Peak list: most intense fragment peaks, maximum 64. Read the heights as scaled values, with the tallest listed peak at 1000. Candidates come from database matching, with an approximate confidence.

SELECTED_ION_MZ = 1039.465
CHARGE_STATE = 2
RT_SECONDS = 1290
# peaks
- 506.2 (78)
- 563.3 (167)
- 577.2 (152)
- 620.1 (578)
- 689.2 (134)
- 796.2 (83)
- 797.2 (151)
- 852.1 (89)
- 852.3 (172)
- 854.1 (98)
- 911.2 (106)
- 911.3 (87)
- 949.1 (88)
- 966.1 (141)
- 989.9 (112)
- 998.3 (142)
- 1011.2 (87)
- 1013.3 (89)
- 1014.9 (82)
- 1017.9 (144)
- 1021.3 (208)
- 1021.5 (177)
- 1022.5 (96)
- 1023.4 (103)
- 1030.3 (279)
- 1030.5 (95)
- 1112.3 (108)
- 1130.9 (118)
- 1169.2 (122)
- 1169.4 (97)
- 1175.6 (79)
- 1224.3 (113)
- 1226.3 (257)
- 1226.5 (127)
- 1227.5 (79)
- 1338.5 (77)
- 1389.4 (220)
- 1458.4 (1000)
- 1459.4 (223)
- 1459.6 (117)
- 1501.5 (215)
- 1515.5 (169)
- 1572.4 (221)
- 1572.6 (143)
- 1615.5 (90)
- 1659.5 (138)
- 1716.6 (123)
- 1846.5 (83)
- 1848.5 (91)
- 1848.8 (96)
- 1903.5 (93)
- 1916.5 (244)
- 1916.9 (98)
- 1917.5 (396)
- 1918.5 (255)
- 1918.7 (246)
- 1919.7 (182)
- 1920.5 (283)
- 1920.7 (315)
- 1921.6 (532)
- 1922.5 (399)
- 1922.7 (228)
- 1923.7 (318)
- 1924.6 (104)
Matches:
1. [TMTpro]-GGSGGS[Dehydrated]YGGGGSGGGYGGGSGSR | probable
Calculated monoisotopic mass: 2076.9170 Da; From protein: Keratin, type I cytoskeletal 9 (KRT9, P35527); Residues: 491-513; Order taken from the database: G19-S22
Annotated peaks:
ion	m/z
y18	1458.4
b5	620.1
p-H2O++	1030.3
y16	1226.3
y18 iso1	1459.4
y20	1572.4
y17	1389.4
b16	1501.5
b7	852.3
y19	1515.5
b4	563.3
y7	577.2
y9	797.2
y12	998.3
y21	1659.5
b6	689.2
y22	1716.6
y15	1169.2
b13	1224.3
y14	1112.3
y11	911.2
b10	1023.4
y10	854.1
b22	1903.5
b18	1615.5
b3	506.2
b15	1338.5

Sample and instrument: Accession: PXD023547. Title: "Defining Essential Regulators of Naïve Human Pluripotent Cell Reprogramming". The sample analysed here came from Homo sapiens. Experimental condition: material: pluripotent stem cell chromatin; extract: anti-PCGF3+5 chromatin immunoprecipitation (RIME). Proteolytic enzyme: trypsin. Mass spectrometer: Orbitrap Fusion Lumos. Fragmentation method: CID. MS2 resolution: low (0.5 m/z tolerance).